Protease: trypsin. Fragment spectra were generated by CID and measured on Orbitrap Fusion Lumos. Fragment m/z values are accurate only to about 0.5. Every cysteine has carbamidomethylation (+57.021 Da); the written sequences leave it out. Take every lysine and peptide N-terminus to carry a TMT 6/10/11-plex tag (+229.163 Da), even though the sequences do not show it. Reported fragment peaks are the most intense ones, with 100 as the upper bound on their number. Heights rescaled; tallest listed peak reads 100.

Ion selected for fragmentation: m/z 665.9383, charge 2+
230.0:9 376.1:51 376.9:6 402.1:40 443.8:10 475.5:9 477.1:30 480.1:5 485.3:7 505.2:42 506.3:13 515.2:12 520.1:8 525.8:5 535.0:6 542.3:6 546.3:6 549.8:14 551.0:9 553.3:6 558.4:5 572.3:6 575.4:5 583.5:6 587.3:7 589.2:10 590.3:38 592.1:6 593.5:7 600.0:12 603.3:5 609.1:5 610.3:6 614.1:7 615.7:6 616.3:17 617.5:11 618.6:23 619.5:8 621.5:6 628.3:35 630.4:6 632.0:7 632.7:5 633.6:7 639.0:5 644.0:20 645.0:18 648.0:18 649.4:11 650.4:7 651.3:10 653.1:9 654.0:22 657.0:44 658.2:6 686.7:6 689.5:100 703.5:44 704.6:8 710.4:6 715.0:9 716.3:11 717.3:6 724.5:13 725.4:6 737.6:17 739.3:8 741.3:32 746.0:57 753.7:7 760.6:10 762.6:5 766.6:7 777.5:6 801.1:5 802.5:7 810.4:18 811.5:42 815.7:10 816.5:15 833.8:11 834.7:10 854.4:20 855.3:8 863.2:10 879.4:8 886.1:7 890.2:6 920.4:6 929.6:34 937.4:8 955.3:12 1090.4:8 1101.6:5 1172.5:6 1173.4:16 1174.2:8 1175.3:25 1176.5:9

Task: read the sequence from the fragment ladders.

With a charge of 2+, the precursor at m/z 665.9383 amounts to 1329.862 Da as a neutral molecule.

Stepping through the y ions from the C-terminus, beginning from water plus a proton (19.018):
y1 376.1: +357.1 = K(+229.16)
y2 477.1: +101.0 = T
y3 590.3: +113.2 = L/I
y4 703.5: +113.2 = L/I
y5 816.5: +113.0 = L/I
y6 929.6: +113.1 = L/I
Step from the final y ion to the whole peptide (MH+): 401.3 = maybe A + T, or D + G, after taking off the terminal +229.16; order not shown

The b ladder begins at 1.007 (a proton) and is read from the N-terminus:
b2 402.1: +401.1 = maybe A + T, or D + G, after taking off the terminal +229.16; order not shown
b3 515.2: +113.1 = L/I
b4 628.3: +113.1 = L/I
b5 741.3: +113.0 = L/I
b6 854.4: +113.1 = L/I
b7 955.3: +100.9 = T
Beyond the last b ion, up to the whole peptide (MH+, less water): 357.6 = K(+229.16)

Sequence with mass gaps: [401.1]LLLLTK. Leu and Ile weigh the same, so both are written L.

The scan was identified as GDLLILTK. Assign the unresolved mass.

[TMT6plex]-GD weighs 401.211, for the gap of 401.1.
Total: 1329.864 Da calculated, 1329.862 Da from the precursor.

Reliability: 99%
Assigned peaks:
y1	376.1
y1 13C	376.9
b2	402.1
y2	477.1
b3	515.2
y3-H2O	572.3
y3	590.3
b4-H2O	610.3
b4	628.3
parent-H2O++	657.0
y4	703.5
y4 13C	704.6
b5	741.3
y5	816.5
b6	854.4
b6 13C	855.3
y6	929.6
b7-H2O	937.4
b7	955.3